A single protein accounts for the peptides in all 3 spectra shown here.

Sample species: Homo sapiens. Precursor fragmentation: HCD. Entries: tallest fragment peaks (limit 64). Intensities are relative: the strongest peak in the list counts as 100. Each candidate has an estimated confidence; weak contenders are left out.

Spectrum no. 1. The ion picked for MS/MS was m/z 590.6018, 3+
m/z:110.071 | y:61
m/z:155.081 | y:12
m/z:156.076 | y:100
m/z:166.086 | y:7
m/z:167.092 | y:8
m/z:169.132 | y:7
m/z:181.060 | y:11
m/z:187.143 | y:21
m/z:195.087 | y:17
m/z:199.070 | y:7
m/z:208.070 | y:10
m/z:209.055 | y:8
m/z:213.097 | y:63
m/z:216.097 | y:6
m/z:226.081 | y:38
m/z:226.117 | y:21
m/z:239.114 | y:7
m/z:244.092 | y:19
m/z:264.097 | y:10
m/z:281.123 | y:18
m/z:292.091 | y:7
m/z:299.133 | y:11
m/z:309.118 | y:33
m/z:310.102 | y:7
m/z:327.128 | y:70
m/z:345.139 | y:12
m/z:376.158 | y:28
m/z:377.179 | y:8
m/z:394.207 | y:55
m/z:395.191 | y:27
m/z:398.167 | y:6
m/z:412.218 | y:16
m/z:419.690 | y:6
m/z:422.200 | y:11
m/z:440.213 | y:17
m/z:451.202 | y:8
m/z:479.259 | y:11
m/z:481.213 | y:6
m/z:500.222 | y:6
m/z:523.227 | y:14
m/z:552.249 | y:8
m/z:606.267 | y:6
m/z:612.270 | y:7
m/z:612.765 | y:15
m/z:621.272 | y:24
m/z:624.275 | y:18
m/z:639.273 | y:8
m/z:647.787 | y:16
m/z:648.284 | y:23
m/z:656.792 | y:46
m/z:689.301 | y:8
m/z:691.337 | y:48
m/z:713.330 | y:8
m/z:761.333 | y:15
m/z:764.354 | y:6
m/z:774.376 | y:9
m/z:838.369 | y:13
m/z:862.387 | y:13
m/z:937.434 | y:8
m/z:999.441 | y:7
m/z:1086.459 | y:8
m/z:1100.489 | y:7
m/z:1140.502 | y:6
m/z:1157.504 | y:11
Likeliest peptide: ENTIAGANHTHTFYGH (99%)
Ion assignments: 156.076 (y(1)) | 327.128 (b(3)-18) | 213.097 (y(2)) | 110.071 (imm. H) | 656.792 (y(12)^2) | 226.081 (b(2)-18) | 376.158 (y(3)) | 621.272 (y(11)^2) | 648.284 (y(12)-17^2) | 244.092 (b(2)) | 624.275 (y(5)) | 195.087 (y(2)-18) | 440.213 (b(4)-18) | 647.787 (y(12)-18^2) | 761.333 (y(6)) | 612.765 (y(11)-17^2) | 523.227 (y(4)) | 862.387 (y(7)) | 345.139 (b(3)) | 713.330 (y(13)^2) | 612.270 (y(11)-18^2) | 239.114 (internal HT) | 999.441 (y(8)) | 500.222 (y(8)^2) | 216.097 (a(2)) | 606.267 (y(5)-18)

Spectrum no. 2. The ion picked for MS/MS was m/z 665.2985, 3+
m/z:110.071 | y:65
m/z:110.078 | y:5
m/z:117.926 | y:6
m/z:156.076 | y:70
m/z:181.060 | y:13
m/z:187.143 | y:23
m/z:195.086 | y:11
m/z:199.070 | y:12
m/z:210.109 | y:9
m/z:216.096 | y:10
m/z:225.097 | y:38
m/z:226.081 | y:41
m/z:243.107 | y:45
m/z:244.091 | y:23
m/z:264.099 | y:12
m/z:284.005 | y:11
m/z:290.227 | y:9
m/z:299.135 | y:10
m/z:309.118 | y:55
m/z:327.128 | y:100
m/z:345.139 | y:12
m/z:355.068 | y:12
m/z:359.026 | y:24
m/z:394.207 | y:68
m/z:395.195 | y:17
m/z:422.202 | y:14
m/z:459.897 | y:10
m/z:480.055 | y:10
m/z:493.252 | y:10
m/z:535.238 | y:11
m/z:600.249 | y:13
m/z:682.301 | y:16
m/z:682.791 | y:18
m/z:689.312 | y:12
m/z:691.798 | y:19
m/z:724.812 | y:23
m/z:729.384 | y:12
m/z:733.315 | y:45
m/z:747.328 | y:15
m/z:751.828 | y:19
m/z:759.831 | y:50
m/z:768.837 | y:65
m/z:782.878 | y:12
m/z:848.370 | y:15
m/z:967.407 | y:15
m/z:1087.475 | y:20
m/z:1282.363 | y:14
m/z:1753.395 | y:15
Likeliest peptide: ENTIAGANHTHTFYGHSH (99%)
Ion assignments: 327.128 (b(3)-18) | 156.076 (y(1)) | 768.837 (y(14)^2) | 110.071 (imm. H) | 759.831 (y(14)-18^2) | 243.107 (y(2)) | 733.315 (y(13)^2) | 226.081 (b(2)-18) | 225.097 (y(2)-18) | 244.091 (b(2)) | 724.812 (y(13)-17^2) | 967.407 (y(8)-18) | 848.370 (y(7)) | 600.249 (y(5)) | 345.139 (b(3)) | 689.312 (b(13)-17^2) | 195.086 (internal GH) | 216.096 (a(2))

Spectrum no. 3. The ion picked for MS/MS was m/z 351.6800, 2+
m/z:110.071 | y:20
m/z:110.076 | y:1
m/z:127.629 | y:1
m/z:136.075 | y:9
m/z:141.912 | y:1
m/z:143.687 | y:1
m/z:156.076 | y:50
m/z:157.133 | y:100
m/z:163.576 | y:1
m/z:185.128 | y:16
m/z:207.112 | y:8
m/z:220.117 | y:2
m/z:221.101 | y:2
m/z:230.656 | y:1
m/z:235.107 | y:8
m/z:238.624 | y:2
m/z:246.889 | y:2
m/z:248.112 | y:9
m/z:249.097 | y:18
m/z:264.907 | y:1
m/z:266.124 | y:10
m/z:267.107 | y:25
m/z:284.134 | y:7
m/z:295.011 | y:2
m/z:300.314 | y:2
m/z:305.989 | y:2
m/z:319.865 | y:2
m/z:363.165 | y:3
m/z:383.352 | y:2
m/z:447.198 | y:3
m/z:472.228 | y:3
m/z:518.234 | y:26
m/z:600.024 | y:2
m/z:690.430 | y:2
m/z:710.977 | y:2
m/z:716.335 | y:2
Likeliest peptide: AIAYQH (95%)
Ion assignments: 157.133 (a(2)) | 156.076 (y(1)) | 518.234 (y(4)) | 267.107 (y(2)-17) | 110.071 (imm. H) | 185.128 (b(2)) | 266.124 (y(2)-18) | 136.075 (imm. Y) | 207.112 (internal AY-28) | 235.107 (internal AY) | 284.134 (y(2)) | 447.198 (y(3)) | 363.165 (internal AYQ)

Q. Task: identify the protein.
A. Uncharacterized protein C10orf62 (C10orf62, Q5T681).

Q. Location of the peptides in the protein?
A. AIAYQH (149-154), ENTIAGANHTHTFYGH (187-202), ENTIAGANHTHTFYGHSH (187-204).

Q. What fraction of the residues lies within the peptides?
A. Residues covered: 24; residues in the protein: 223; coverage: 11%.